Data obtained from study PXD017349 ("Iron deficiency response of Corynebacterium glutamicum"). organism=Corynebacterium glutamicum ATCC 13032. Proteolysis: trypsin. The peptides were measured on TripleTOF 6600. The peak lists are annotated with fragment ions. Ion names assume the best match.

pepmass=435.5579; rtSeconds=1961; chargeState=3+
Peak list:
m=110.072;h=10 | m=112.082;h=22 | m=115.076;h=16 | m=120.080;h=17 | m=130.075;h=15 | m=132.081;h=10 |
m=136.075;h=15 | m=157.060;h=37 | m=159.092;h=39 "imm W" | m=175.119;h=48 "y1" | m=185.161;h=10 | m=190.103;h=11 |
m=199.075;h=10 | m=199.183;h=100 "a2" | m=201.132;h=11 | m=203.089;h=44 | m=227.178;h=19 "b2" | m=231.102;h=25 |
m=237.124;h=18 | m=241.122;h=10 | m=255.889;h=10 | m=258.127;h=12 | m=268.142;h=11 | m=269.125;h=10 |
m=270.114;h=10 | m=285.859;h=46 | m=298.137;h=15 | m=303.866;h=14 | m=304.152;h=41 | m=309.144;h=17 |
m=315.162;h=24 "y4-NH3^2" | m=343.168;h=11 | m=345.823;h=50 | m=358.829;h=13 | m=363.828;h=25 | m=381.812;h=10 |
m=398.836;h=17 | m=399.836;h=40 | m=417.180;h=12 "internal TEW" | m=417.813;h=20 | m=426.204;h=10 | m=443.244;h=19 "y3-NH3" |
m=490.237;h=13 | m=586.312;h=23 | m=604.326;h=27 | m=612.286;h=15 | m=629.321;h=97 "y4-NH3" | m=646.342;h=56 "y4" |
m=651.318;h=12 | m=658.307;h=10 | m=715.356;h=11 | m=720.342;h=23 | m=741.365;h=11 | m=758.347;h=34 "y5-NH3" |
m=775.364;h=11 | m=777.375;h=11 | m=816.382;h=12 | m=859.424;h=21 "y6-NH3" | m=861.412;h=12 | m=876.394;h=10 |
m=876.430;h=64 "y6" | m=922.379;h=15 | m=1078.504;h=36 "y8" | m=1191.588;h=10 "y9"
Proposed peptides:
1. LISDTEWRER | confident
Modifications: none
Elemental formula: C56H89N17O19
Precursor mass error: -0.1 ppm
From protein: peptide-methionine (R)-S-oxide reductase (Cgl1898, Q8NPB6)
Protein positions: 6-15
Neutral mass: 1303.652 Da
Stretches of unproven order: S3-D4, T5-E6, W7-E9